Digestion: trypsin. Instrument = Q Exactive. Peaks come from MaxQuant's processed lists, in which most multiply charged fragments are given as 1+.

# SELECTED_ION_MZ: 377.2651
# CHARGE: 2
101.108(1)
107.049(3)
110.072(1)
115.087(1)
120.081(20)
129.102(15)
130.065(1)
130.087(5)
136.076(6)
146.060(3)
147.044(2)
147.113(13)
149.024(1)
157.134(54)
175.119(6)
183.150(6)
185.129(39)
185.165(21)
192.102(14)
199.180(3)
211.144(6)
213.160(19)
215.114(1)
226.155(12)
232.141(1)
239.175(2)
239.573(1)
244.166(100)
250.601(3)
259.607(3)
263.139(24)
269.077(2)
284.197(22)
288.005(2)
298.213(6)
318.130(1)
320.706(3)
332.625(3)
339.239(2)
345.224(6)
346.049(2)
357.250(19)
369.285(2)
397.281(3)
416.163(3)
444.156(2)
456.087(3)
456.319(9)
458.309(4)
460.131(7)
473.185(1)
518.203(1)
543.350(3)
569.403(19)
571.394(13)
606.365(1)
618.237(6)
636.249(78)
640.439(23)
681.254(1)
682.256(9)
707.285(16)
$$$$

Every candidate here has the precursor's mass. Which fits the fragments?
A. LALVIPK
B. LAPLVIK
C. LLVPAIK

LALVIPK, candidate A. The b and y ion matches total 9 for A, 4 for B and 2 for C.

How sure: 0.90
Alternative assignments: IALVLPK - 0.10
Interpreted peaks, taking the likeliest candidate: 147.113 -> y1, 244.166 -> y2, 357.250 -> y3, 456.319 -> y4, 569.403 -> y5, 640.439 -> y6, 185.129 -> b2, 298.213 -> b3, 397.281 -> b4, 129.102 -> y1-H2O, 130.087 -> y1-NH3, 226.155 -> y2-H2O, 339.239 -> y3-H2O, 157.134 -> a2, 369.285 -> a4, 183.150 -> IP-CO internal, 185.165 -> LV-CO internal, 211.144 -> IP internal, 213.160 -> LV internal, 284.197 -> ALV internal, 101.108 -> immonium K